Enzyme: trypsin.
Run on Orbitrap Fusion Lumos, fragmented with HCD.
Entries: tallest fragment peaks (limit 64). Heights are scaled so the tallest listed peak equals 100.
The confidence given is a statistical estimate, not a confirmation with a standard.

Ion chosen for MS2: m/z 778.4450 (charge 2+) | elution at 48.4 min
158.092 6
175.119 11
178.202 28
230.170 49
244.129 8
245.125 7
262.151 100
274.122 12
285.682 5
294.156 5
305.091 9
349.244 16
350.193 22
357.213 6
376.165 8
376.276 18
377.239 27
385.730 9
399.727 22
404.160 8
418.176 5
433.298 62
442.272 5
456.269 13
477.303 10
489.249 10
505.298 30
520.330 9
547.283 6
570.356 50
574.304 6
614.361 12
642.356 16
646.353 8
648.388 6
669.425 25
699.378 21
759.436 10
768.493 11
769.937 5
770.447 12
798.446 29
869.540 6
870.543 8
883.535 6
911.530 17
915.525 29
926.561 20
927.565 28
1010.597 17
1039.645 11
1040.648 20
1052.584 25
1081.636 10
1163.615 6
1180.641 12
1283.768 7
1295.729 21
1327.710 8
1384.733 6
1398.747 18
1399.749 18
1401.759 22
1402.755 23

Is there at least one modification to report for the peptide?
Reportable modification: yes; carbamidomethylation on C2 and a TMT 6/10/11-plex tag on K13.

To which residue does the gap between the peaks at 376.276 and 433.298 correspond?
The spacing of 57.022 matches glycine (G), whose residue mass is 57.021.

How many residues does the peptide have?
Its length is 13 residues.

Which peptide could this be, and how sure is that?
LC(cam)SGVLGTVVHGK(tmt)
Certainty: 99%
Also possible: nothing close

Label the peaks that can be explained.
376.276,y1+
433.298,y2+
570.356,y3+
669.425,y4+
768.493,y5+
869.540,y6+
926.561,y7+
1039.645,y8+
520.330,y8++
274.122,b2+
418.176,b4+
769.937,precursor-NH3++
244.129,internal SGV
294.156,internal VHG
305.091,internal C(cam)SG
357.213,internal SGVL
404.160,internal C(cam)SGV
230.170,tag ion

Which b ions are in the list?
b2 and b4.

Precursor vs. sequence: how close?
Error 0.0 ppm vs. calculated m/z 778.4450.

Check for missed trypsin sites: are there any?
The peptide contains none.

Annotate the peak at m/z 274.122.
The ion b2+ gives the peak at m/z 274.122; it corresponds to the first 2 residues (LC), charge 1+.